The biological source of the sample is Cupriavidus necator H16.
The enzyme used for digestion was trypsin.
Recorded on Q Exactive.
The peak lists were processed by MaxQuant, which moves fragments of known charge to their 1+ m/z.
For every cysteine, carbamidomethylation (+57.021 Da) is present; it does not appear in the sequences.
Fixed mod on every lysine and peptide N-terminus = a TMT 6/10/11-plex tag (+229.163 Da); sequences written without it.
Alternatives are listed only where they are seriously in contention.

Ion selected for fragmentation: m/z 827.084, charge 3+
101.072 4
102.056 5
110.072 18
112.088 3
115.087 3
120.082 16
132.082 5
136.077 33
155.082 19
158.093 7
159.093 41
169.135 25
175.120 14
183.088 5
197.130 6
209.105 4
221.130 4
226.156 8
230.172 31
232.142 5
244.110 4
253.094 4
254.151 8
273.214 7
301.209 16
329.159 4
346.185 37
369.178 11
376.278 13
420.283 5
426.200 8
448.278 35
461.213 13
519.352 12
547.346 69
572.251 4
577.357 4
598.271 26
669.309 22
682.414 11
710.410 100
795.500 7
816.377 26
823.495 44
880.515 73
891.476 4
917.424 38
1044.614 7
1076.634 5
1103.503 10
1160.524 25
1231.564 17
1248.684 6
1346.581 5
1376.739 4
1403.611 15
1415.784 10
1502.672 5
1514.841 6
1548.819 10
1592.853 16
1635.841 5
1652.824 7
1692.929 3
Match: AFVYIGPVGDAGWTFAHDNGR
Estimated probability: 99%
Other contenders: nothing close
Modified residues: only the fixed ones | Monoisotopic mass: 2478.2283 Da | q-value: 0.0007 | Source protein: ABC-type transporter, periplasmic component (H16_A0935, Q0KD40) | Protein's organism: Cupriavidus necator | Termini: one end was not made by the enzyme
Peak labels: 110.072 (Imm-H), 112.088 (Imm-R-NH3), 120.082 (Imm-F), 136.077 (Imm-Y), 155.082 (internal GP), 158.093 (y1-NH3), 159.093 (Imm-W), 169.135 (internal PV-CO), 175.120 (y1), 197.130 (internal PV), 209.105 (internal AH), 230.172 (cleaved tag), 232.142 (y2), 244.110 (internal GW), 253.094 (internal HD), 254.151 (internal GPV), 273.214 (a1), 301.209 (b1), 329.159 (y3-NH3), 346.185 (y3), 369.178 (internal PVGD), 420.283 (a2), 448.278 (b2), 461.213 (y4), 519.352 (a3), 547.346 (b3), 572.251 (y10-NH3++), 598.271 (y5), 669.309 (y6), 682.414 (a4), 710.410 (b4), 795.500 (a5), 816.377 (y7), 823.495 (b5), 880.515 (b6), 917.424 (y8), 1076.634 (b8), 1103.503 (y9), 1160.524 (y10), 1231.564 (y11), 1248.684 (b10), 1346.581 (y12), 1376.739 (b12), 1403.611 (y13), 1502.672 (y14)